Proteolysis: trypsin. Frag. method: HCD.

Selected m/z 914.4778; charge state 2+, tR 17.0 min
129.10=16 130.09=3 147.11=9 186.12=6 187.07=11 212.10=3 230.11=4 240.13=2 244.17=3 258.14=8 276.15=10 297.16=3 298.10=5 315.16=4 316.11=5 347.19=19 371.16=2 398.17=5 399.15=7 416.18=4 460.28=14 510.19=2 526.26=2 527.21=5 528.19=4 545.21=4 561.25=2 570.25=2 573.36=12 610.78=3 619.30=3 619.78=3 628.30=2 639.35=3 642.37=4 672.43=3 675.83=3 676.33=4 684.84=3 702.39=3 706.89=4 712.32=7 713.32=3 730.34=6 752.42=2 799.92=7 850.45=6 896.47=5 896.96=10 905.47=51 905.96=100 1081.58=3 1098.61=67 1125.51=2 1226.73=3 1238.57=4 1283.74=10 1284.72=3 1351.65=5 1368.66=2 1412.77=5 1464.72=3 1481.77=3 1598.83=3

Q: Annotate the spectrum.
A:
147.11 → y(1) +K
276.15 → y(2) +E
347.19 → y(3) +A
460.28 → y(4) +L
573.36 → y(5) +L
672.43 → y(6) +V
1098.61 → y(10)
1283.74 → y(12) +GK
642.37 → y(12)(2+)
1412.77 → y(13) +E
706.89 → y(13)(2+)
1598.83 → y(15) +GE
799.92 → y(15)(2+)
850.45 → y(16)(2+) +T
230.11 → b(2) +QT
416.18 → b(4) +GE
545.21 → b(5) +E
730.34 → b(7) +GK
628.30 → b(12)(2+)
1368.66 → b(13) +L
684.84 → b(13)(2+)
1481.77 → b(14) +L
129.10 → y(1)-H2O
130.09 → y(1)-NH3
258.14 → y(2)-H2O
1081.58 → y(10)-NH3
212.10 → b(2)-H2O
398.17 → b(4)-H2O
399.15 → b(4)-NH3
527.21 → b(5)-H2O
528.19 → b(5)-NH3
712.32 → b(7)-H2O
713.32 → b(7)-NH3
570.25 → b(11)-NH3(2+)
1238.57 → b(12)-NH3
619.30 → b(12)-H2O(2+)
619.78 → b(12)-NH3(2+)
1351.65 → b(13)-NH3
675.83 → b(13)-H2O(2+)
676.33 → b(13)-NH3(2+)
1464.72 → b(14)-NH3
905.47 → p-H2O(2+)
905.96 → p-NH3(2+)
186.12 → internal GK
187.07 → internal GE
297.16 → internal EGK-H2O
298.10 → internal GEE-H2O
315.16 → internal EGK
316.11 → internal GEE
526.26 → internal PNNTV
639.35 → internal PNNTVL

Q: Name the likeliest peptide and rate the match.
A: QTGEEGKPNNTVLLAEK
Certainty: 99%
Could also be: none

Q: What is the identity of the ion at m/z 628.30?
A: The signal at m/z 628.30 is annotated b(12)(2+): the first 12 residues (QTGEEGKPNNTV), charge 2+.

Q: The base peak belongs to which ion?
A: m/z 905.96 is identified as p-NH3(2+), representing the whole peptide after loss of ammonia.

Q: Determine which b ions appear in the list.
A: b2, b4, b5, b7, b12, b13 and b14.